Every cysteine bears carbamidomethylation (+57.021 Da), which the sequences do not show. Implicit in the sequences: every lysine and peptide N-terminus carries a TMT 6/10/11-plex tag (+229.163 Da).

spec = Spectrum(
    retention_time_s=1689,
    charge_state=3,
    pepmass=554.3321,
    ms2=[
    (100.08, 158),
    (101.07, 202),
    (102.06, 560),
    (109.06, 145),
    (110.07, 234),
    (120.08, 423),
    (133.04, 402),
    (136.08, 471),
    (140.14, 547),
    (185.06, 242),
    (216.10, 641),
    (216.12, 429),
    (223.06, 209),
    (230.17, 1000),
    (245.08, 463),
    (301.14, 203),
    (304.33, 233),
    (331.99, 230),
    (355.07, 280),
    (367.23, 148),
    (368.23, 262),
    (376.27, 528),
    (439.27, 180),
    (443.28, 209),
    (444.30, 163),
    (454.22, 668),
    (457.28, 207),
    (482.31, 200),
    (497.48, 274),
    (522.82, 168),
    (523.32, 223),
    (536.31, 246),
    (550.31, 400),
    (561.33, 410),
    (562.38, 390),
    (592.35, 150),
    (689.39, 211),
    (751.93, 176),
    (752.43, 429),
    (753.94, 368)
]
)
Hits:
1. KYYADSVK | less likely, 30%
Precursor neutral mass: 1659.974 Da
Ion assignments:
intact tag: 230.17
y1: 376.27
Imm-Y: 136.08
b5 2+: 550.31
y3: 562.38
b3 2+: 457.28

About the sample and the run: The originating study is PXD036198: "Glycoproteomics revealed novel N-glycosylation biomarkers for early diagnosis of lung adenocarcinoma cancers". Derived from Homo sapiens. Conditions of this sample: material: blood plasma; extract: HILIC-enriched N-glycopeptides, deglycosylated with PNGase F; mixed groups: stage I lung adenocarcinoma and healthy controls. Protease used: trypsin. Peptides were fragmented with HCD and the spectra were recorded on Q Exactive HF.